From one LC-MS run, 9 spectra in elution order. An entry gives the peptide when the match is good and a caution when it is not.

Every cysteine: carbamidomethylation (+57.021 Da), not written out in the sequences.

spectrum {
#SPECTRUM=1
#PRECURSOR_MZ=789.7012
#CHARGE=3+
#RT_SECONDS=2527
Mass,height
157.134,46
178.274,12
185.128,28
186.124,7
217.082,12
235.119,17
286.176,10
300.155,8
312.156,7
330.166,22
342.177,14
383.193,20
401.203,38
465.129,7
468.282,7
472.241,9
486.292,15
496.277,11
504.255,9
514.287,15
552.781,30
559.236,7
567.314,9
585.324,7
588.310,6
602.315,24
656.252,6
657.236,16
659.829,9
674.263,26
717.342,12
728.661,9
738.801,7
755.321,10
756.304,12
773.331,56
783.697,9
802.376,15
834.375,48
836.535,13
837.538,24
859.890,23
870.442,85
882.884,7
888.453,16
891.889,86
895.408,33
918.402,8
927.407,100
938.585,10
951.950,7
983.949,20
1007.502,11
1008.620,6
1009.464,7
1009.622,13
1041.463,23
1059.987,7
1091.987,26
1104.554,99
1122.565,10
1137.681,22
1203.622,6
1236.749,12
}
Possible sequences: unknown

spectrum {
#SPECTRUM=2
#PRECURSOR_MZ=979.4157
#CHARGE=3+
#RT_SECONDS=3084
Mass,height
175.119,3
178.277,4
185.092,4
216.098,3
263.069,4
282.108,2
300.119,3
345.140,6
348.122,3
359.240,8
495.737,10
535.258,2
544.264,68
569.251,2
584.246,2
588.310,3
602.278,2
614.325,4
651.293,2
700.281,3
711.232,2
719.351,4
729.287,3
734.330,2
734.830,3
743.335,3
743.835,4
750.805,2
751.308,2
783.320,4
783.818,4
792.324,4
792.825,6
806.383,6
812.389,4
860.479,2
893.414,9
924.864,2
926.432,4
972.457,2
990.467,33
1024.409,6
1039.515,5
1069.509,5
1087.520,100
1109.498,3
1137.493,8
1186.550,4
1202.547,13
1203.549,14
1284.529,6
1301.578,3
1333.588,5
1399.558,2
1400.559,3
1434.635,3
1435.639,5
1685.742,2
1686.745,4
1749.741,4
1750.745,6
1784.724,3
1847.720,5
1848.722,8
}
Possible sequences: {"TNEIRS[Phospho]ENLM[Oxidation]DTTMDPPSSMNDALR with an M+2 precursor": "secure, 99%"}
Assigned peaks: 175.12 y1; 185.09 internal PS; 216.10 b2; 263.07 internal M[Oxidation]D; 345.14 b3; 348.12 internal TMD; 359.24 y3; 495.74 y9++; 535.26 y10-H2O++; 544.26 y10++; 569.25 b9++; 588.31 y5; 614.33 b5; 651.29 b11-H3PO4++; 700.28 b11++; 719.35 y6; 750.81 b12++; 751.31 b12++ isotope; 792.32 b13-H2O++; 792.83 b13-H2O++ isotope; 806.38 y7; 812.39 b7-H3PO4; 893.41 y8; 926.43 b8-H3PO4; 972.46 y9-H2O; 990.47 y9; 1024.41 b8; 1039.52 b9-H3PO4; 1069.51 y10-H2O; 1087.52 y10; 1109.50 a9; 1137.49 b9; 1186.55 b10-H3PO4; 1202.55 y11; 1203.55 y11 isotope; 1284.53 b10; 1301.58 b11-H3PO4; 1333.59 y12; 1399.56 b11; 1400.56 b11 isotope; 1434.64 y13; 1435.64 y13 isotope; 1749.74 b15-H3PO4; 1750.75 b15-H3PO4 isotope; 1847.72 b15; 1848.72 b15 isotope

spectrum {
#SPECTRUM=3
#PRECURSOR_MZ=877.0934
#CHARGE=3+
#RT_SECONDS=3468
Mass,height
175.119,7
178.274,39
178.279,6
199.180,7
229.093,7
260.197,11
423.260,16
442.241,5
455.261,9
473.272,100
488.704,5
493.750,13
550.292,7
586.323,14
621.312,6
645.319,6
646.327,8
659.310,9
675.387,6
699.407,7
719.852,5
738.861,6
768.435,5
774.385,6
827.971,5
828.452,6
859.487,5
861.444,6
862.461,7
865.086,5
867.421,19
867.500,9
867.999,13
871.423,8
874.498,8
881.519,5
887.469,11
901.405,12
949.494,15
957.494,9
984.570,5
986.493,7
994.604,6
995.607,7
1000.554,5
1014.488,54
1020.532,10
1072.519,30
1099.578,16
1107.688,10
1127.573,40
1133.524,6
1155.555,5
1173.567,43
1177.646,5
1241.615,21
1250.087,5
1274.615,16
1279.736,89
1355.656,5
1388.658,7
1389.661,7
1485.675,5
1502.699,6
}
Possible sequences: {"ILD[Dehydrated]EREEFINNTTDEELYYIK": "outside chance, 30%", "ILDEREE[Dehydrated]FINNTTDEELYYIK": "outside chance, 20%", "ILDE[Dehydrated]REEFINNTTDEELYYIK": "outside chance, 20%", "ILDERE[Dehydrated]EFINNTTDEELYYIK": "outside chance, 20%"}
The doubt is over which residue is modified.
Assigned peaks (first sequence): 199.18 a2; 229.09 internal NN; 260.20 y2; 423.26 y3; 586.32 y4; 621.31 b10++; 699.41 y5; 719.85 b12-H2O++; 828.45 y6; 867.42 b7; 871.42 precursor-NH3+++; 957.49 y7; 986.49 a8; 1014.49 b8; 1072.52 y8; 1099.58 a9; 1127.57 b9; 1155.56 y9-H2O; 1173.57 y9; 1241.62 b10; 1250.09 y20-NH3++; 1274.62 y10; 1355.66 b11; 1388.66 y11; 1389.66 y11 isotope; 1485.68 y12-NH3; 1502.70 y12

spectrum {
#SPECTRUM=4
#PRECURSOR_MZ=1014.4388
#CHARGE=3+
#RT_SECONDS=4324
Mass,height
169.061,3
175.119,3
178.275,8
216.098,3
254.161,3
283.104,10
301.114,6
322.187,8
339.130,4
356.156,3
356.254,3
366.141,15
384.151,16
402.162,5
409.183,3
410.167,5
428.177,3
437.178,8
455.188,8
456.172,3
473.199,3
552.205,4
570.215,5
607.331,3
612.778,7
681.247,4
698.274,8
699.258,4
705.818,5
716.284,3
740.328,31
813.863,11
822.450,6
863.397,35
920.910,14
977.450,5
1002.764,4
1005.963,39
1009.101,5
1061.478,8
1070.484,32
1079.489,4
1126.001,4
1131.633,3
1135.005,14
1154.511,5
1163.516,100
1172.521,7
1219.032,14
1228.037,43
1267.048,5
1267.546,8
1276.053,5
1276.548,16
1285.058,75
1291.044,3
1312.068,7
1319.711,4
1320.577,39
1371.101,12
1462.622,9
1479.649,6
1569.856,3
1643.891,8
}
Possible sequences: {"EGNTANEGEEGLDVFS[Dehydrated]WTEEEEREFR": "probable, 85%"}
Assigned peaks: 169.06 b2-H2O; 175.12 y1; 216.10 internal NT; 283.10 b3-H2O; 301.11 b3; 322.19 y2; 384.15 b4-H2O; 402.16 b4; 455.19 b5-H2O; 456.17 b5-NH3; 473.20 b5; 570.22 b6-NH3; 607.33 y4; 612.78 y9++; 698.27 b7-H2O; 699.26 b7-NH3; 705.82 y10++; 716.28 b7; 740.33 y11++; 813.86 y12++; 863.40 y13++; 920.91 y14++; 977.45 y15++; 1005.96 y16++; 1061.48 y17-H2O++; 1070.48 y17++; 1126.00 y18-H2O++; 1135.01 y18++; 1154.51 y19-H2O++; 1163.52 y19++; 1219.03 y20-H2O++; 1228.04 y20++; 1276.05 y21-H2O++; 1276.55 y21-NH3++; 1285.06 y21++; 1312.07 y22-NH3++; 1320.58 y22++; 1371.10 y23++; 1462.62 y11-NH3; 1479.65 y11

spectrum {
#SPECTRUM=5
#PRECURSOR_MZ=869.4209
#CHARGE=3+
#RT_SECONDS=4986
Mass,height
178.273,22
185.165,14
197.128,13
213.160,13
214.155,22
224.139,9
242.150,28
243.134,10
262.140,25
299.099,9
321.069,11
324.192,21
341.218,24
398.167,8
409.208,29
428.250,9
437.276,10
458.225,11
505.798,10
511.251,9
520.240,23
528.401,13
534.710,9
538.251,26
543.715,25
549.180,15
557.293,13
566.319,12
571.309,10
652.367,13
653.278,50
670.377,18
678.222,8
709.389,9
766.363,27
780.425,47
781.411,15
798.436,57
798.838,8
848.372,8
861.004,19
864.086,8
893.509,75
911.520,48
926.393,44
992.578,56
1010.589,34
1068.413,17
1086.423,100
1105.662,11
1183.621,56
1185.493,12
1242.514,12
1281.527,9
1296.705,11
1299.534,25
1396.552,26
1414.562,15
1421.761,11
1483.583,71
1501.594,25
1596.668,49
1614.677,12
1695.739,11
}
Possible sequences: none found

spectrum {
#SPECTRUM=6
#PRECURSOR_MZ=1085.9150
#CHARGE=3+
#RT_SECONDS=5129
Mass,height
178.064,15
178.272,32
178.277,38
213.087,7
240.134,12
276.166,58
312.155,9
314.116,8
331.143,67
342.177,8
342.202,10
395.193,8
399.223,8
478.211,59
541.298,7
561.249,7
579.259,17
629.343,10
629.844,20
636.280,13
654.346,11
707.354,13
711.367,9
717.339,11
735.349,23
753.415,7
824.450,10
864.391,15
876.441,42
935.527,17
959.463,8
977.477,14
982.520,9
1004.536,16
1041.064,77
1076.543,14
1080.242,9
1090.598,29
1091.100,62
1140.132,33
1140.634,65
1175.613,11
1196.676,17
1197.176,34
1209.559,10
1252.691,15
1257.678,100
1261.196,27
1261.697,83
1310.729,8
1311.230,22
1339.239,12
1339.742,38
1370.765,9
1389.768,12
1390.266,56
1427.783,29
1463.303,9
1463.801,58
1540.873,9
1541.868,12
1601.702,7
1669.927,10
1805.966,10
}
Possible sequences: {"CK[Acetyl]FTGVEIVVPDVTQLGLPGVKPSSTLDTR": "favoured, 70%", "[Acetyl]-CKFTGVEIVVPDVTQLGLPGVKPSSTLDTR": "outside chance, 20%"}
The doubt is over which residue is modified.
Assigned peaks (first sequence): 213.09 internal PD; 276.17 y2; 312.16 internal VPD; 314.12 b2-NH3; 331.14 b2; 342.20 internal VEI; 399.22 internal GVEI; 478.21 b3; 561.25 b4-H2O; 579.26 b4; 629.34 y12++; 636.28 b5; 654.35 internal PDVTQL; 707.35 a6; 717.34 b6-H2O; 735.35 b6; 864.39 b7; 876.44 y8; 959.46 b8-H2O; 977.48 b8; 1004.54 y9; 1041.06 y20++; 1076.54 b9; 1080.24 precursor-NH3+++; 1090.60 y21++; 1091.10 y21++ isotope; 1140.13 y22++; 1140.63 y22++ isotope; 1175.61 b10; 1196.68 y23++; 1197.18 y23++ isotope; 1252.69 y24-NH3++; 1257.68 y12; 1261.20 y24++; 1310.73 y25++; 1311.23 y25++ isotope; 1339.24 y26++; 1370.77 y13; 1389.77 y27++; 1427.78 y14; 1463.30 y28++; 1540.87 y15; 1541.87 y15 isotope

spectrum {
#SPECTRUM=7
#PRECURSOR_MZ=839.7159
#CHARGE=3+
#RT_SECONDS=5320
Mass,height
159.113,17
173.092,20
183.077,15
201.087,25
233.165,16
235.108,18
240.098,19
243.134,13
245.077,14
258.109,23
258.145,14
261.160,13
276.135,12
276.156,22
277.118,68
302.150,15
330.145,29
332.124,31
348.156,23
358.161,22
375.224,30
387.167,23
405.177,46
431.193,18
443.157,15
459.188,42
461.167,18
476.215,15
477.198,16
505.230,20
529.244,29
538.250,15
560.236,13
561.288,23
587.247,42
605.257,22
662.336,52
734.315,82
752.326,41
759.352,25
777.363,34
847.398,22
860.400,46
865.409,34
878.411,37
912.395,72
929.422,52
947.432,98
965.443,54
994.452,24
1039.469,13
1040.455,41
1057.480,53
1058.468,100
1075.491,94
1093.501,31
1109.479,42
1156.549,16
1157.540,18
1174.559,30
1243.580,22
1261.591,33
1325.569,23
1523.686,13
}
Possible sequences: not identified

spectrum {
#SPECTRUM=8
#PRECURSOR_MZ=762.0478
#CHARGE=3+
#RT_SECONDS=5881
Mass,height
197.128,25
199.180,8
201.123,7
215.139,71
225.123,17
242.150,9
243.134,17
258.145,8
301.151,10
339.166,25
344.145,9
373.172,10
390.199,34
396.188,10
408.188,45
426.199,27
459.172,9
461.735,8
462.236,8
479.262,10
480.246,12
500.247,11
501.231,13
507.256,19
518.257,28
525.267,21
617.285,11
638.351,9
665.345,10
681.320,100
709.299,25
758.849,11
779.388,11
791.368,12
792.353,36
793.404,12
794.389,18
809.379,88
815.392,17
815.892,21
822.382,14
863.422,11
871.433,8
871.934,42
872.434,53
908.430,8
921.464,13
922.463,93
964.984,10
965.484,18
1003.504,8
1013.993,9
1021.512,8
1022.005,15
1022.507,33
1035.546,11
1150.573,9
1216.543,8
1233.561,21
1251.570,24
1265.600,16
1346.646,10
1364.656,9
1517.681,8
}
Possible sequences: {"ELNSVIIDLDDILQYQNEK and a sodium ion in place of a proton (+21.982 Da), position not fixed by the fragments": "probable, 90%"}
Assigned peaks: 215.14 a2; 225.12 b2-H2O; 242.15 internal LQ; 243.13 b2; 258.15 y2-H2O; 301.15 internal NSV; 339.17 b3-H2O; 344.15 internal LDD; 373.17 y3-NH3; 390.20 y3; 396.19 y6-H2O++; 426.20 b4-H2O; 461.74 y7++; 462.24 y7++ isotope; 500.25 y4-H2O; 501.23 y4-NH3; 518.26 y4; 525.27 b5-H2O; 638.35 b6-H2O; 681.32 y5; 791.37 y6-H2O; 792.35 y6-NH3; 809.38 y6; 871.43 y14++; 922.46 y7; 1021.51 y17++; 1022.01 y17++ isotope; 1022.51 y17++ 2nd isotope; 1035.55 y8; 1150.57 y9; 1265.60 y10

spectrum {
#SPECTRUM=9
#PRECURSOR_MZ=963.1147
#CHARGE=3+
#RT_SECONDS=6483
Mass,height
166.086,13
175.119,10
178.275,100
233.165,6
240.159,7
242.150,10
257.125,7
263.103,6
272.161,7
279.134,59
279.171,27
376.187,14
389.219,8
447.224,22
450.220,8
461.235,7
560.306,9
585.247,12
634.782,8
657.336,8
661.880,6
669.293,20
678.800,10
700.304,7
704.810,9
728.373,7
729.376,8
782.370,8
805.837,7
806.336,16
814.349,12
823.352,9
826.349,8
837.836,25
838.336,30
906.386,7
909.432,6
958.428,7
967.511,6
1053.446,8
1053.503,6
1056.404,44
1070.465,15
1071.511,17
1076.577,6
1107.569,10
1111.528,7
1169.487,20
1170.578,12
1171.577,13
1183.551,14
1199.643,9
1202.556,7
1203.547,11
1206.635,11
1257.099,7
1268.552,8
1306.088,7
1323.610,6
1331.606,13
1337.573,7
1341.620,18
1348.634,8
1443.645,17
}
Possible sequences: {"FLQGT[Phospho]QADDLVSAIQQNANHFTELF": "probable, 90%"}
Assigned peaks: 166.09 y1; 233.17 a2; 272.16 internal SAI; 279.17 y2; 389.22 b3; 657.34 b6-H3PO4; 728.37 b7-H3PO4; 826.35 b7; 958.43 b9-H3PO4; 1056.40 b9; 1071.51 b10-H3PO4; 1169.49 b10; 1170.58 b11-H3PO4; 1171.58 b11-H3PO4 isotope; 1202.56 y10-H2O; 1203.55 y10-NH3; 1268.55 b11; 1331.61 y11-NH3; 1337.57 b12-H2O; 1348.63 y11

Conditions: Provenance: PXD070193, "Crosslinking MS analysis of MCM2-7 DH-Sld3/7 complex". Organism(s): Saccharomyces cerevisiae. Conditions of this sample: run type: fraction series; material: purified MCM2-7 double hexamer-Sld3/Sld7 protein complex; treatment: BS3 crosslinking; dose: 5 mM BS3; extract: tryptic peptides, size exclusion enriched crosslinked peptides; fraction: SEC fraction 8. Enzymatic digestion was performed using trypsin. Analysis was carried out on Orbitrap Fusion Lumos.